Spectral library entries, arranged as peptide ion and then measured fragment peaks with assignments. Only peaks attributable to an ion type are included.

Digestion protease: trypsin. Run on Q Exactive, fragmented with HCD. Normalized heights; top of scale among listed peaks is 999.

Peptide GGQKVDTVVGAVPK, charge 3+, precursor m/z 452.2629
101.072	50	immonium Q
115.051	45	b2+
129.102	134	y1-H2O+
147.113	75	y1+
157.097	45	internal VG
226.155	115	y2-H2O+
228.134	100	internal VGA
244.166	999	y2+
285.684	98	y6++
327.203	38	internal VVGA
343.234	64	y3+
343.677	42	b7++
414.272	48	y4+
470.274	80	b5+
471.293	575	y5+
557.302	41	a6+
570.361	427	y6+
585.300	93	b6+
668.337	220	b7-H2O+
686.347	388	b7+
767.404	95	b8-H2O+
785.415	276	b8+
ID confidence: 0.99

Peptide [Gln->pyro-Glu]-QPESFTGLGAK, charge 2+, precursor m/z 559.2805
84.045	152	a1+
84.082	110	immonium K-NH3
86.097	999	immonium L/I
101.072	111	immonium Q
102.055	290	immonium E
120.081	329	immonium F
129.102	270	y1-H2O+
130.086	69	y1-NH3+
143.118	118	internal GL-CO
147.113	162	y1+
171.113	70	internal GL
181.097	171	a2+
201.124	153	y2-NH3+
209.092	336	b2+
275.171	181	y3+
338.135	105	b3+
407.157	104	b4-H2O+
445.277	212	y5+
546.325	382	y6+
693.394	183	y7+
780.426	168	y8+
909.471	90	y9+
ID confidence: 0.99

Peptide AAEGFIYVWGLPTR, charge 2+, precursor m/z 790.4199
115.087	141	a2+
120.081	235	immonium F
136.076	100	immonium Y
143.082	256	b2+
175.119	180	y1+
187.072	76	internal EG
258.108	80	internal AEG
272.124	73	b3+
318.181	71	internal GFI
329.146	102	b4+
334.140	103	internal EGF
356.193	83	y3-NH3+
373.220	457	y3+
405.176	74	internal AEGF
448.219	224	a5+
476.214	219	b5+
486.304	110	y4+
543.326	468	y5+
561.307	78	a6+
589.297	82	b6+
729.405	673	y6+
828.474	423	y7+
991.536	999	y8+
1104.620	544	y9+
1251.692	110	y10+
1308.714	192	y11+
ID confidence: 0.99

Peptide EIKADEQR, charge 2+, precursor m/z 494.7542
84.082	113	immonium K-NH3
86.097	78	immonium L/I
101.071	104	immonium Q
175.119	84	y1+
215.139	189	a2+
303.178	129	y2+
365.180	79	y6-NH3++
373.693	390	y6++
424.255	70	b4-H2O+
430.236	88	y7++
432.220	103	y3+
485.752	999	parent-H2O++
547.248	144	y4+
618.284	332	y5+
746.377	192	y6+
ID confidence: 0.90

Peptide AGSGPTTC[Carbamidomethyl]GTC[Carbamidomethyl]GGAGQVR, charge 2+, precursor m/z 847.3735
175.119	337	y1+
255.109	75	b4-H2O+
274.187	147	y2+
402.247	72	y3+
453.210	151	y9++
459.268	265	y4+
471.220	80	b6+
530.306	93	y5+
554.257	223	b7-H2O+
572.272	88	b7+
587.331	108	y6+
644.346	374	y7+
702.313	94	y14-H2O++
711.317	797	y14++
714.289	86	b8-H2O+
730.824	103	y15-H2O++
731.327	111	y15-H2O++ M+1
739.827	406	y15++
774.335	139	y16-H2O++
783.342	182	y16++
804.376	375	y8+
811.857	94	y17++
812.355	103	y17++ M+1
838.366	297	parent-H2O++
905.425	190	y9+
962.447	820	y10+
1122.477	999	y11+
1223.525	516	y12+
1324.577	140	y13+
1421.618	133	y14+
ID confidence: 0.99

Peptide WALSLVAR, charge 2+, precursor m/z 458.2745
72.082	394	immonium V
86.097	946	immonium L/I
159.092	723	immonium W
173.129	103	internal LS-CO
175.119	226	y1+
201.123	145	internal LS
230.129	471	a2+
246.158	56	y2+
258.124	543	b2+
272.160	55	internal ALS
345.224	144	y3+
449.761	246	parent-NH3++
545.341	626	y5+
658.424	999	y6+
729.462	572	y7+
ID confidence: 0.99